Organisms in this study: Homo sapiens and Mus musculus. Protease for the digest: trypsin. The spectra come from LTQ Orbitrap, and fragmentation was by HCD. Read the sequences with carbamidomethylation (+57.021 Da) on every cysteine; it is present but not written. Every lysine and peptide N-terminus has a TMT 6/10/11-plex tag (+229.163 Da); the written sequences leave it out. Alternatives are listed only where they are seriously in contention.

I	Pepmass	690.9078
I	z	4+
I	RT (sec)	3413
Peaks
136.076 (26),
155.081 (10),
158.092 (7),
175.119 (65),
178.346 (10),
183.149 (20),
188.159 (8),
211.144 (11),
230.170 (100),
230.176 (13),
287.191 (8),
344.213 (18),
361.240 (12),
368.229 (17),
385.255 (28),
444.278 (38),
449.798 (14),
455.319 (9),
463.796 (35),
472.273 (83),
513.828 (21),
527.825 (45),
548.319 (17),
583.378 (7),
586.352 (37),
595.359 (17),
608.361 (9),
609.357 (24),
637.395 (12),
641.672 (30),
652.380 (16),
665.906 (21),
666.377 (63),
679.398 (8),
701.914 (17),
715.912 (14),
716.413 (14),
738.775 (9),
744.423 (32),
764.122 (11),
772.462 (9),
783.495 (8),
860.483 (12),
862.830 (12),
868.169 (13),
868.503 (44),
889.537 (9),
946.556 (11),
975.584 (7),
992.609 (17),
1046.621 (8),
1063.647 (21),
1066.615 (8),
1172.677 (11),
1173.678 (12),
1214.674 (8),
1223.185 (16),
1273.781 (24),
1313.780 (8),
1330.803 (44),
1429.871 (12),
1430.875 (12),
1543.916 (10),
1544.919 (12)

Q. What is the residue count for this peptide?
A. Its length is 19 residues.

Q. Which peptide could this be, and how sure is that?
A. GGQPKQYNVGPLASKYPLR
How sure: 0.99

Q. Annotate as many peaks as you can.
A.
| m/z | ion |
|---|---|
| 136.076 | imm. Y |
| 155.081 | GP internal |
| 158.092 | y1-17 |
| 175.119 | y1 |
| 183.149 | PL-28 internal |
| 211.144 | PL internal |
| 230.170 | intact tag |
| 287.191 | b1 |
| 344.213 | b2 |
| 368.229 | y3-17 |
| 385.255 | y3 |
| 444.278 | y10^3 |
| 455.319 | PK internal |
| 463.796 | b5^2 |
| 472.273 | b3 |
| 527.825 | b6^2 |
| 548.319 | y4 |
| 583.378 | QPK internal |
| 608.361 | SKY internal |
| 609.357 | b7^2 |
| 637.395 | y9^2 |
| 665.906 | y10^2 |
| 666.377 | b8^2 |
| 679.398 | ASKY internal |
| 715.912 | b9^2 |
| 716.413 | b9^2 M+1 |
| 744.423 | b10^2 |
| 772.462 | y12^2 |
| 860.483 | PKQYN internal |
| 889.537 | PLASKY internal |
| 975.584 | y6-17 |
| 992.609 | y6 |
| 1046.621 | y7-17 |
| 1063.647 | y7 |
| 1273.781 | y9 |
| 1313.780 | y10-17 |
| 1330.803 | y10 |
| 1429.871 | y11 |
| 1430.875 | y11 M+1 |
| 1543.916 | y12 |
| 1544.919 | y12 M+1 |

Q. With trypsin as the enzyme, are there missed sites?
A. 2 missed: after K5 and K15.

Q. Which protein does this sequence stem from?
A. Fibronectin (Fn1, P11276, Mus musculus), residues 1035 to 1053.